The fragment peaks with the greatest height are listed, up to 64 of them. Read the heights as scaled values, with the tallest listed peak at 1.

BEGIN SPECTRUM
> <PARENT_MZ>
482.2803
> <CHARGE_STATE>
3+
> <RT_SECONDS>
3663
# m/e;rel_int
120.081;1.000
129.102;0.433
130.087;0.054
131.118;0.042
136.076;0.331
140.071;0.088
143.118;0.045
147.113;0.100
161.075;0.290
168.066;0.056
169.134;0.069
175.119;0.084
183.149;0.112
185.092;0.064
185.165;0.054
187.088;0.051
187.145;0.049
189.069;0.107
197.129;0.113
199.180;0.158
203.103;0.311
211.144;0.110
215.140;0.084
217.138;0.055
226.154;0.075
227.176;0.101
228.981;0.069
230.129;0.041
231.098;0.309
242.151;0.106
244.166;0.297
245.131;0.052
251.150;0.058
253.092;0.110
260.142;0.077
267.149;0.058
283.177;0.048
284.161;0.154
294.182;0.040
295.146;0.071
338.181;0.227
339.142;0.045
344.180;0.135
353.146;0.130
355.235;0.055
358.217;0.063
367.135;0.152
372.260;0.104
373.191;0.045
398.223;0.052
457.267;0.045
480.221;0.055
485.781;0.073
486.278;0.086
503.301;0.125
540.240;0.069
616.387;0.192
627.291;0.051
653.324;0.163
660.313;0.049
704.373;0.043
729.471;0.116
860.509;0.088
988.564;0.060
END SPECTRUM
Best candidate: TEILQMLLMKPK [0.99]
Molecular formula: C65H117N15O17S2
Calculated monoisotopic mass: 1443.8193 Da
Precursor error: -0.2 ppm
Bonds covered: 10 of 11
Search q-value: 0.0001
Identified fragments: y1-H2O (129.102), y1-NH3 (130.087), y1 (147.113), a2 (203.103), y2-H2O (226.154), b2 (231.098), y2 (244.166), b3 (344.180), y3-NH3 (355.235), internal MLL (358.217), y3 (372.260), internal LQM (373.191), b4 (457.267), y4-NH3 (486.278), y4 (503.301), y5 (616.387), y6 (729.471), y7 (860.509), y8 (988.564)

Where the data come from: The sample: organism: Metallosphaera javensis; material: whole cells; treatment: none (host monoculture). The digestion used trypsin. The fragmentation method was HCD, and the measurements were made on Orbitrap Exploris 480.